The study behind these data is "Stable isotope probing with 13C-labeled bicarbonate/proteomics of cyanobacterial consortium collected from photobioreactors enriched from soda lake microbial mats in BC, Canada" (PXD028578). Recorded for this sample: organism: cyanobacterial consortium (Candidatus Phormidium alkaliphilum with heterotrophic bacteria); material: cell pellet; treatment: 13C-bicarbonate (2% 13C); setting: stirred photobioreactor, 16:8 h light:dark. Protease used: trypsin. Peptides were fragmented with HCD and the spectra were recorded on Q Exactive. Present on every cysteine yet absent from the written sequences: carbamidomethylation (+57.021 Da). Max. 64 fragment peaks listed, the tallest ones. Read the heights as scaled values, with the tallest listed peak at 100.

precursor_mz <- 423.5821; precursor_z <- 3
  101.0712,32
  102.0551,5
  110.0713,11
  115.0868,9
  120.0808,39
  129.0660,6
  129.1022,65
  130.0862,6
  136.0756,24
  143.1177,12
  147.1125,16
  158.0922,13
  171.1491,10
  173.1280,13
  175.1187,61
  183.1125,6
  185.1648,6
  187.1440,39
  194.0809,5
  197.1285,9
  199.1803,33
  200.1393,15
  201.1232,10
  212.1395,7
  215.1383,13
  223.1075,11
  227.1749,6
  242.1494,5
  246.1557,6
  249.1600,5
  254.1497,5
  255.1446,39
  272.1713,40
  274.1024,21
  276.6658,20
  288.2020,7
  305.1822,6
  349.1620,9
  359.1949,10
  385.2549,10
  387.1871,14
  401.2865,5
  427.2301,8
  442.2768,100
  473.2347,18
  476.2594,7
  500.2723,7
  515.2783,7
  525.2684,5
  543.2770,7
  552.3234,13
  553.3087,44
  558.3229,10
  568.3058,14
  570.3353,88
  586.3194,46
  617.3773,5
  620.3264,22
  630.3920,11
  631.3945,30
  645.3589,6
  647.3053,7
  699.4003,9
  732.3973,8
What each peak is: immonium Q 101.0712, y1-NH3 158.0922, y1 175.1187, b2-NH3 183.1125, internal II-CO 199.1803, b2 200.1393, internal II 227.1749, internal IQ 242.1494, y2-NH3 255.1446, y2 272.1713, internal TGD 274.1024, y3 385.2549, internal TGDI 387.1871, y4 442.2768, b5 473.2347, y5-NH3 553.3087, a6 558.3229, b6-H2O 568.3058, y5 570.3353, b6 586.3194, b7 699.4003
Interpretation: AKTGDIIQGLPR
Estimated confidence: 99%
Mods: none
Backbone bonds with an ion: 8 of 11
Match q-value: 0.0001
Observed mass: 1267.724 Da
Residues whose order the peaks leave open: A1-K2, T3-D5